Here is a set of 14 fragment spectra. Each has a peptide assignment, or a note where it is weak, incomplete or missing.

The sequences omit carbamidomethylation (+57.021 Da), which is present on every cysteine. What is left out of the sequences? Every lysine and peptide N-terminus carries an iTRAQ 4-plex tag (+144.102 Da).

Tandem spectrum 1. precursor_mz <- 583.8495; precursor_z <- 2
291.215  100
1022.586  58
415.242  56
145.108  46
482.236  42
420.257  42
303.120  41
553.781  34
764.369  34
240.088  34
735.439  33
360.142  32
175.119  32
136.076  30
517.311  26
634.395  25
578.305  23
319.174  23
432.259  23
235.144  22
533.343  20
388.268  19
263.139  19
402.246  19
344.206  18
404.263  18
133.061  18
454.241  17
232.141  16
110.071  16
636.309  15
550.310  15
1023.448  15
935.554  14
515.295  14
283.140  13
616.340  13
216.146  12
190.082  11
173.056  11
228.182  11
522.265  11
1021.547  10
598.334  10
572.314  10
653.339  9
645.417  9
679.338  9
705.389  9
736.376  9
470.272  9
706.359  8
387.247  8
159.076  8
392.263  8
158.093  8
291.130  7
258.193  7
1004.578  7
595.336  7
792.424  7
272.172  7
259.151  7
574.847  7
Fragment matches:
cleaved tag: 145.108
b1: 232.141
y1: 291.215
b2: 319.174
y2-H2O: 402.246
a3: 404.263
y2: 420.257
b3: 432.259
b4-H2O: 515.295
y3: 533.343
parent-H2O++: 574.847
b5-H2O: 616.340
y4: 634.395
y5: 735.439
y7: 935.554
Best hit: SSLTTIEK
Estimated probability: 99%

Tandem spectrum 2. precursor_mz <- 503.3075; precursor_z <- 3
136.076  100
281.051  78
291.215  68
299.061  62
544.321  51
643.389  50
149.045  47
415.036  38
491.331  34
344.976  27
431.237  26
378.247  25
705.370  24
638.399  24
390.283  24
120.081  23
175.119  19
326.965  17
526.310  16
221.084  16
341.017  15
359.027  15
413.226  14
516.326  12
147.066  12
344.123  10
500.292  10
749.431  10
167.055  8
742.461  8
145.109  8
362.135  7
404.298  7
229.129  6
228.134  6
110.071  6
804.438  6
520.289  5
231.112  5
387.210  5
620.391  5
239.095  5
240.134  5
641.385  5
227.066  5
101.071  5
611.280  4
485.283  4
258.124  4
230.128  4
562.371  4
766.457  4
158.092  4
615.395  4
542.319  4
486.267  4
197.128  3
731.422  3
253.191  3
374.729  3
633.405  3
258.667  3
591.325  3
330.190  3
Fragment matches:
immonium Q: 101.071
immonium F: 120.081
cleaved tag: 145.109
y1: 291.215
b2: 330.190
y5-H2O++: 374.729
y2: 390.283
b3-H2O: 413.226
b3: 431.237
y3: 491.331
a4: 516.326
b4-H2O: 526.310
b4: 544.321
a5: 615.395
y4-H2O: 620.391
y4: 638.399
b5: 643.389
b6: 742.461
y5-NH3: 749.431
y5: 766.457
Best hit: GQTLVVQFTVK
Estimated probability: 99%

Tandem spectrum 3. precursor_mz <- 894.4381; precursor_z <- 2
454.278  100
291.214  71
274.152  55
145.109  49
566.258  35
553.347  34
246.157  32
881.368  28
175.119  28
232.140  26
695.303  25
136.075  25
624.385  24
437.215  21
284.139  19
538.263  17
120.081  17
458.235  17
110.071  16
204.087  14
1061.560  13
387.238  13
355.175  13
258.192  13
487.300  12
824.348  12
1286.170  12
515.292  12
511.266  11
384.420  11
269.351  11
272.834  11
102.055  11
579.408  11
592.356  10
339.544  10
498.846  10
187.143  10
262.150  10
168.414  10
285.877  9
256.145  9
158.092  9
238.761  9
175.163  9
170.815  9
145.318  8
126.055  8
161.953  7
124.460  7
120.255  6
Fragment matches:
immonium E: 102.055
immonium Y: 136.075
cleaved tag: 145.109
a1: 246.157
int(PW-CO): 256.145
b1: 274.152
int(PW): 284.139
y1: 291.214
int(PWA): 355.175
b2: 437.215
y2: 454.278
a3: 538.263
y3: 553.347
b3: 566.258
y4: 624.385
b4: 695.303
b5: 824.348
b6: 881.368
Best hit: EYEEEGPWAVYK
Estimated probability: 99%

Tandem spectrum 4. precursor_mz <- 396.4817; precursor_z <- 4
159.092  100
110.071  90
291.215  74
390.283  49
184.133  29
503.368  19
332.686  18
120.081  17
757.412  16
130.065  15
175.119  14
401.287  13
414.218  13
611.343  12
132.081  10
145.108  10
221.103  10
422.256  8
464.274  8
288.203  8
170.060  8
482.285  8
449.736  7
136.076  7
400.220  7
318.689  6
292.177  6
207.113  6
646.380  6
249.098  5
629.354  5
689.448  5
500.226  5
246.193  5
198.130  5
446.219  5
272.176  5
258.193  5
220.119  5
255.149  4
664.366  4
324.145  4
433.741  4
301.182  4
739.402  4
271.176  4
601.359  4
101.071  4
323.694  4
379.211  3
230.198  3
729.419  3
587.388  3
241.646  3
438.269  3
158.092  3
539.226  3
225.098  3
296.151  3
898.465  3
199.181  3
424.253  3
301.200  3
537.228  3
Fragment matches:
immonium Q: 101.071
immonium H: 110.071
immonium F: 120.081
cleaved tag: 145.108
immonium W: 159.092
b2++: 198.130
int(HS): 225.098
a1: 230.198
b3++: 241.646
b1: 258.193
y1: 291.215
int(HW-CO): 296.151
int(HW): 324.145
b5++: 379.211
y2: 390.283
b3-H2O: 464.274
b3: 482.285
int(HSFQ): 500.226
y3: 503.368
a4: 601.359
b4-H2O: 611.343
b4: 629.354
y4: 689.448
a5: 729.419
b5-H2O: 739.402
b5: 757.412
Best hit: LHSFQHWLVK
Estimated probability: 99%

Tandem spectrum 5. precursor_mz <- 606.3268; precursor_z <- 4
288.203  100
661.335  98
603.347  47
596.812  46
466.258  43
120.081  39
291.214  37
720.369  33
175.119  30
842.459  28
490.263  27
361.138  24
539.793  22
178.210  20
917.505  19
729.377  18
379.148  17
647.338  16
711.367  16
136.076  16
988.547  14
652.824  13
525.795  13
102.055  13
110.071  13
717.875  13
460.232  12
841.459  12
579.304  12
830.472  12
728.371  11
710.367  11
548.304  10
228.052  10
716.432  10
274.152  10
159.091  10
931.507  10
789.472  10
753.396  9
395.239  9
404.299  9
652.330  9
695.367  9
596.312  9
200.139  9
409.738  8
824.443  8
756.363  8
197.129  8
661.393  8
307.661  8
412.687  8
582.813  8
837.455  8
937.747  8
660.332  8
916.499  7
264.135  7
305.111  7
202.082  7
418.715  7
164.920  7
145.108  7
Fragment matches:
immonium E: 102.055
immonium F: 120.081
cleaved tag: 145.108
y1: 175.119
int(SN): 202.082
y2: 288.203
b6++: 466.258
y4: 490.263
b7++: 539.793
b8++: 596.812
y5: 603.347
b9-H2O++: 652.330
b9-NH3++: 652.824
b9++: 661.335
y6: 716.432
b10++: 717.875
b11++: 753.396
y7: 830.472
y8: 917.505
b6: 931.507
y9: 988.547
Best hit: DKEGVNFNEIASNLISDIR
Estimated probability: 99%

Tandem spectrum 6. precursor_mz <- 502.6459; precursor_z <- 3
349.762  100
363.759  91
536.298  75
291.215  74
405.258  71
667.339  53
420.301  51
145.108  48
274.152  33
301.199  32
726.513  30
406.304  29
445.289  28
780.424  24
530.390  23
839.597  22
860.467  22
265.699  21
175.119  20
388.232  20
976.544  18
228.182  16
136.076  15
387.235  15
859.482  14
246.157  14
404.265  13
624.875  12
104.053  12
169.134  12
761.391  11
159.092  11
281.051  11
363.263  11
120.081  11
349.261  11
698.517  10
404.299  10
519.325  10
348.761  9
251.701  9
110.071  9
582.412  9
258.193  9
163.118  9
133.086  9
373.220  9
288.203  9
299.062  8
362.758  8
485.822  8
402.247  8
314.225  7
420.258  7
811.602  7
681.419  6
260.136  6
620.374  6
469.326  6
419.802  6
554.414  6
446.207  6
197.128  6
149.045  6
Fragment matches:
immonium M: 104.053
cleaved tag: 145.108
int(PV-CO): 169.134
int(PV): 197.128
b1: 258.193
b2++: 265.699
y1: 291.215
b3++: 314.225
b4++: 363.759
y2-NH3: 388.232
y2: 405.258
b5++: 420.301
int(KPV): 469.326
b6++: 485.822
b2: 530.390
y3: 536.298
int(KPVL): 582.412
y8++: 624.875
y4: 667.339
a4: 698.517
b4: 726.513
y5: 780.424
a5: 811.602
b5: 839.597
y7: 976.544
Best hit: IKPVLMMNK
Estimated probability: 99%

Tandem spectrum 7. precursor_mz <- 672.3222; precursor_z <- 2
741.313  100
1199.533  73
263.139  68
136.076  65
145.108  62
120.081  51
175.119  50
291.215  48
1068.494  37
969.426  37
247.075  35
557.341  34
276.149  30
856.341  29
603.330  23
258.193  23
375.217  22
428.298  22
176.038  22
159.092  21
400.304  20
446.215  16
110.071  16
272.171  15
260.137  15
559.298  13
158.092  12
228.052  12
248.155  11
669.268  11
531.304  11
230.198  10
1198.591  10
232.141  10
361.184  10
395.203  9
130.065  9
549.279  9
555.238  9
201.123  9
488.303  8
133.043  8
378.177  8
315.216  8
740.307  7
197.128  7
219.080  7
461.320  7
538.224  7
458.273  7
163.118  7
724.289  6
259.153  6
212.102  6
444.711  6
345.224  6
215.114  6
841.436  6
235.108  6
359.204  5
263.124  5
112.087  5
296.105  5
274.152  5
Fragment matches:
immonium R-NH3: 112.087
immonium C(cam): 133.043
immonium Y: 136.076
cleaved tag: 145.108
y1-NH3: 158.092
immonium W: 159.092
y1: 175.119
y2-NH3: 215.114
y2: 232.141
a1: 248.155
b1: 276.149
b2: 375.217
y3-NH3: 378.177
y3: 395.203
b3: 488.303
y4: 555.238
b4: 603.330
y5-NH3: 724.289
y5: 741.313
y6: 856.341
y7: 969.426
y8: 1068.494
Best hit: MVLDWCYGR
Estimated probability: 99%

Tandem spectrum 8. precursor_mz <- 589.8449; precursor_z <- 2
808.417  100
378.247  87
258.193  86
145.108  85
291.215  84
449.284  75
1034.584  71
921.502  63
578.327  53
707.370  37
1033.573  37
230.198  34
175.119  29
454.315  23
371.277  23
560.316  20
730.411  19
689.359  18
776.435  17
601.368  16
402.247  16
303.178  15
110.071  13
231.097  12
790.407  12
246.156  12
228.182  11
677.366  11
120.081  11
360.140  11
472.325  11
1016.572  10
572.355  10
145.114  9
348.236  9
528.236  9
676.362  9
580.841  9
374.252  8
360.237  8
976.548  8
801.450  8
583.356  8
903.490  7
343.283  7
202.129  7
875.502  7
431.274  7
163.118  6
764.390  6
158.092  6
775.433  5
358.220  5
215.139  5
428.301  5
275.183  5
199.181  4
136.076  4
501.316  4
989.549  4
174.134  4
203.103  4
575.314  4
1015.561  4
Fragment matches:
cleaved tag: 145.108
int(TE-CO): 203.103
int(IT): 215.139
a1: 230.198
int(TE): 231.097
b1: 258.193
y1: 291.215
a2: 343.283
int(TEE): 360.140
y2-H2O: 360.237
b2: 371.277
y2: 378.247
y3-H2O: 431.274
y3: 449.284
b3-H2O: 454.315
b3: 472.325
y4-H2O: 560.316
y4: 578.327
parent-H2O++: 580.841
b4-H2O: 583.356
b4: 601.368
y5-H2O: 689.359
y5: 707.370
b5: 730.411
y6-H2O: 790.407
b6: 801.450
y6: 808.417
y7-H2O: 903.490
y7: 921.502
Best hit: LITEEASK
Estimated probability: 99%

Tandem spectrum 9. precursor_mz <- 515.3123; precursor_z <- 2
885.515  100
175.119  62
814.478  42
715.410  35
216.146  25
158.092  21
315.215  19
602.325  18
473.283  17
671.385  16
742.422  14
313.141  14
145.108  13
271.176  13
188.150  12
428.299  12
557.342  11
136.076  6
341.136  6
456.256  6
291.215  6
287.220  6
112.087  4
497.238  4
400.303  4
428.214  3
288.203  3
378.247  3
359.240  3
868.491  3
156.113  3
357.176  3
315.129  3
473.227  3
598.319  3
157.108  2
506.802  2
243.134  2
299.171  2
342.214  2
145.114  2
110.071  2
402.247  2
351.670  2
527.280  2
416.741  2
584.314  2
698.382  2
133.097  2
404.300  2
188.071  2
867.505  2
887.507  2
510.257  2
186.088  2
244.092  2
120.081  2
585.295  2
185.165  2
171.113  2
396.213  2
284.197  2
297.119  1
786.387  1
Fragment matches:
immonium R-NH3: 112.087
cleaved tag: 145.108
y1-H2O: 157.108
y1-NH3: 158.092
y1: 175.119
int(NA): 186.088
a1: 188.150
b1: 216.146
int(LE): 243.134
int(EN): 244.092
y2-NH3: 271.176
a2: 287.220
y2: 288.203
int(ENA-H2O): 297.119
int(NAL): 299.171
int(ENA): 315.129
b2: 315.215
y3-NH3: 342.214
int(LEN): 357.176
y3: 359.240
a3: 400.303
int(LENA): 428.214
b3: 428.299
y4-NH3: 456.256
y4: 473.283
parent-NH3++: 506.802
b4: 557.342
y5-H2O: 584.314
y5-NH3: 585.295
y5: 602.325
b5: 671.385
y6-NH3: 698.382
y6: 715.410
b6: 742.422
y7: 814.478
Best hit: AVLENALR
Estimated probability: 99%

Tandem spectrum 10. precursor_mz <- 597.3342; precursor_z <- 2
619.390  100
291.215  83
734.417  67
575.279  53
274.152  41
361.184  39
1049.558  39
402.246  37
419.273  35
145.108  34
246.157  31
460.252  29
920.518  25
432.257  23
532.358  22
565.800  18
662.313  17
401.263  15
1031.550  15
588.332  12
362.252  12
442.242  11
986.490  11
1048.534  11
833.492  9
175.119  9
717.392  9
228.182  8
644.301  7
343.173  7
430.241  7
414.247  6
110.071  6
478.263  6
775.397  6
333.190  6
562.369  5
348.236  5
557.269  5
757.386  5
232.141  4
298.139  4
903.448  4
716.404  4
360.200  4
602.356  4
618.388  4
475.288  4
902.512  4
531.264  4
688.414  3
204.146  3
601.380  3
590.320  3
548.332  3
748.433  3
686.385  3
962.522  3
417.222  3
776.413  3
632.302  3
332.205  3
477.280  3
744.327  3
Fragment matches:
cleaved tag: 145.108
a1: 246.157
b1: 274.152
y1: 291.215
y2: 348.236
b4-H2O: 557.269
y4: 562.369
b4: 575.279
parent-H2O++: 588.332
y5-H2O: 601.380
y5: 619.390
b5: 632.302
y6: 748.433
y8-H2O: 902.512
b8: 903.448
y8: 920.518
Best hit: ETAEGTLGK
Estimated probability: 75%
Next best: TAEEVTQK (5%)

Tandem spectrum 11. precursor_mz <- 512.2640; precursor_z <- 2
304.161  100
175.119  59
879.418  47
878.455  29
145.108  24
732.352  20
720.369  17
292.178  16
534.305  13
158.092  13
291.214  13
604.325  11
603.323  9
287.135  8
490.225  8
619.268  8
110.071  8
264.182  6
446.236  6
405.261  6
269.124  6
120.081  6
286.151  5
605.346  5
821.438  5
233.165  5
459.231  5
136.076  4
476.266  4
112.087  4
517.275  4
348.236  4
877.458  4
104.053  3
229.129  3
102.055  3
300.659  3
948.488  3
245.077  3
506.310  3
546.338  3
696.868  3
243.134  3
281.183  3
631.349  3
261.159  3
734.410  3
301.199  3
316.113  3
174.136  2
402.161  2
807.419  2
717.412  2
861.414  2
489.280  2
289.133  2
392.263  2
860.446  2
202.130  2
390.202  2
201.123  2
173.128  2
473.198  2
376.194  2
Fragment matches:
immonium E: 102.055
immonium R-NH3: 112.087
immonium F: 120.081
cleaved tag: 145.108
y1-NH3: 158.092
y1: 175.119
int(LE): 243.134
int(DE): 245.077
a1: 264.182
y2-H2O: 286.151
y2-NH3: 287.135
b1: 292.178
y2: 304.161
int(EAD): 316.113
y3-NH3: 402.161
b2: 405.261
y4-NH3: 473.198
y4: 490.225
a3: 506.310
b3: 534.305
b4: 605.346
y5: 619.268
b5: 720.369
y6: 732.352
Best hit: FLEADER
Estimated probability: 99%

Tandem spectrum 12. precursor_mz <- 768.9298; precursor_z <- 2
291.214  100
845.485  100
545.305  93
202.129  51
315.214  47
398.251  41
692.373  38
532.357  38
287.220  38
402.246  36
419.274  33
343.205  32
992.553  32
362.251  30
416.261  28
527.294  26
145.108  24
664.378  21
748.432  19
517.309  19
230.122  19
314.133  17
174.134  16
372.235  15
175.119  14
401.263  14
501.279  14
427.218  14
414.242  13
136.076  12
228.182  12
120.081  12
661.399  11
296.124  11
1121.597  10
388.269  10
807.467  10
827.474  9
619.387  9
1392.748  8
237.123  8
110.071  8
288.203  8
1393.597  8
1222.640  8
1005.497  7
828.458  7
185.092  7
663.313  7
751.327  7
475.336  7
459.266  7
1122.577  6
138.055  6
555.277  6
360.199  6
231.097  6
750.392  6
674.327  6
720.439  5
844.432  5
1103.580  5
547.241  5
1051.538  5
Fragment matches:
immonium F: 120.081
cleaved tag: 145.108
a1: 174.134
int(PS): 185.092
b1: 202.129
int(TE): 231.097
a2: 287.220
y1: 291.214
int(PSE-H2O): 296.124
int(PSE): 314.133
b2: 315.214
a3: 388.269
b3-H2O: 398.251
y2-H2O: 401.263
y2-NH3: 402.246
y6-H2O++: 414.242
b3: 416.261
y2: 419.274
int(PSEL): 427.218
a4: 517.309
b4-H2O: 527.294
y3: 532.357
b4: 545.305
int(PSELQ): 555.277
y4: 661.399
a5: 664.378
b5: 692.373
y5: 748.432
y6-H2O: 827.474
y6-NH3: 828.458
y6: 845.485
y7: 992.553
b8: 1005.497
y8-H2O: 1103.580
y8: 1121.597
y9: 1222.640
Best hit: GLTEFPSELQK
Estimated probability: 99%

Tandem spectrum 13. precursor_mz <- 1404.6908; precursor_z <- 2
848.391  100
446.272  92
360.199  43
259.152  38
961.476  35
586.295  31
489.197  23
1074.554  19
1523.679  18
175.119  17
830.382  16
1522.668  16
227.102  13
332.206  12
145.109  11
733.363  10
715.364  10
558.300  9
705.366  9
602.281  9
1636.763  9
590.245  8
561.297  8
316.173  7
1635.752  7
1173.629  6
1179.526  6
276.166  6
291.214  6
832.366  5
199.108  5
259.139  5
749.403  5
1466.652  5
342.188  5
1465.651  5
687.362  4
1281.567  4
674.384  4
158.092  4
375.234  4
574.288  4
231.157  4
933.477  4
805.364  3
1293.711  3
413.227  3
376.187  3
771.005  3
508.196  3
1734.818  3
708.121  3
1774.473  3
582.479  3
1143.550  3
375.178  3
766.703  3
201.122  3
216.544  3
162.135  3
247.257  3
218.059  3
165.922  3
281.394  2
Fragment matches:
cleaved tag: 145.109
y1-NH3: 158.092
y1: 175.119
int(TP): 199.108
int(VT): 201.122
int(GC): 218.059
int(PE): 227.102
a1: 231.157
y2-NH3: 259.139
b1: 259.152
y2: 276.166
a2: 332.206
b2-H2O: 342.188
b2: 360.199
y3: 375.234
int(FDI): 376.187
y4: 446.272
int(PEFD): 489.197
a4: 558.300
y5: 561.297
b4: 586.295
int(PEFDI): 602.281
y6: 674.384
a5: 705.366
int(PEFDIL): 715.364
b5: 733.363
b6-H2O: 830.382
b6: 848.391
a7: 933.477
b7: 961.476
b8: 1074.554
b9: 1173.629
y11: 1179.526
y15: 1465.651
y15 M+1: 1466.652
y16: 1522.668
y16 M+1: 1523.679
y17: 1635.752
y17 M+1: 1636.763
y18: 1734.818
Best hit: NTPEFDILVIGGGATGCGCALDAVTR
Estimated probability: 99%

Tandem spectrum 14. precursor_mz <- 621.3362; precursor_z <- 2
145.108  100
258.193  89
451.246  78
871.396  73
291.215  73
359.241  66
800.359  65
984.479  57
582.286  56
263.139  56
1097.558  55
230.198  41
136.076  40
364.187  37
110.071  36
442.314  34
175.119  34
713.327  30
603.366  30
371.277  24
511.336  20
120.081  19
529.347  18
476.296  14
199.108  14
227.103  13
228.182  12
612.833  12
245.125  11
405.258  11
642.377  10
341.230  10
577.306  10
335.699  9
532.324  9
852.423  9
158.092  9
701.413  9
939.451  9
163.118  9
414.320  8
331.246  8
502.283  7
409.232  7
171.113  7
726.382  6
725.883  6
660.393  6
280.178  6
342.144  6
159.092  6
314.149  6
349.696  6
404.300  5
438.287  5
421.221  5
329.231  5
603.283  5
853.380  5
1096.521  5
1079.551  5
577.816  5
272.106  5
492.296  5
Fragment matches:
cleaved tag: 145.108
a1: 230.198
b1: 258.193
y1: 291.215
b2: 371.277
a3: 414.320
b3: 442.314
y2: 451.246
b4-H2O: 511.336
b4: 529.347
y3: 582.286
b5-H2O: 642.377
b5: 660.393
y4: 713.327
y5: 800.359
y6-H2O: 853.380
y6: 871.396
y7: 984.479
Best hit: LLASMMCK
Estimated probability: 99%

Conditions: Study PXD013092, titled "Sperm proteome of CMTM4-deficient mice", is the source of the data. This one is from Mus musculus. Cmtm4 knockout mice made by CRISPR-Cas9 show male infertility. Sperm proteins from pooled knockout and wild-type mice were compared by iTRAQ-labelled quantitative proteomics. Sample conditions: material: sperm; itraq mix: Cmtm4 knockout and wild type. Cleavage enzyme: trypsin. The instrument in this experiment was Q Exactive.